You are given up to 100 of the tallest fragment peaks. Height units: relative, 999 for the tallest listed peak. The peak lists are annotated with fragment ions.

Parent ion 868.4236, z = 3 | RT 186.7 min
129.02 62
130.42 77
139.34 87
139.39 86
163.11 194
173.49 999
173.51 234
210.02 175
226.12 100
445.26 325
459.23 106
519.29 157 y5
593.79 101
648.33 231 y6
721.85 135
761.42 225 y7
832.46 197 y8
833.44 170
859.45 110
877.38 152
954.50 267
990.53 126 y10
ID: [-17.0265]-QEELGDLVDKEMAATSAAIEAATTR (prob. 60%); or something unlisted (prob. 40%)
Measured neutral mass: 2602.249 Da

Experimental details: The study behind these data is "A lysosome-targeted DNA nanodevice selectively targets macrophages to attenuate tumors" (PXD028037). Origin (species): Mus musculus. Protease used: trypsin. Acquisition: HCD on Orbitrap Fusion Lumos.